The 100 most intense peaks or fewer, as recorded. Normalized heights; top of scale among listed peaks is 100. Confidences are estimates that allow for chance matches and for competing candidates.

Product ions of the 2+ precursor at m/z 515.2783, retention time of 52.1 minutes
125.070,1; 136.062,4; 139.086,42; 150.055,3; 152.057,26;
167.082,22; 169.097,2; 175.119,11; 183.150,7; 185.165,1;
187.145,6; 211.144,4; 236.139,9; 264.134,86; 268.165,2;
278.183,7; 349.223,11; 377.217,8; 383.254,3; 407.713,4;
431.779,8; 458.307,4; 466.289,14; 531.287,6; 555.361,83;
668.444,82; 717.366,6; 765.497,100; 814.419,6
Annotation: 175.119 y1+, 458.307 y4+, 555.361 y5+, 278.183 y5++, 668.444 y6+, 765.497 y7+, 383.254 y7++, 431.779 y8++, 167.082 b2-H3PO4+, 264.134 b3-H3PO4+, 377.217 b4-H3PO4+, 466.289 prec-H3PO4++, 169.097 int(PA), 183.150 int(PL-CO), 211.144 int(PL), 268.165 int(PAV)
Possible sequences:
* S[Phospho]PPLPAVIR	99%
Modified residues: phosphorylation on S1 | Elemental formula: C44H77N12O14P | Calculated monoisotopic mass: 1028.5420 Da | Error: +0.1 ppm | Explained intensity: 78% | Bonds covered: 6 of 8 | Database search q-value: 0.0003 | Species: Homo sapiens | Measured neutral mass: 1028.542 Da

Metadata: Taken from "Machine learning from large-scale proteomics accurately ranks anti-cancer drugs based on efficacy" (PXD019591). Biological source: Homo sapiens. Recorded for this sample: material: cancer cell line. Digestion was done with trypsin. Spectra from Q Exactive Plus.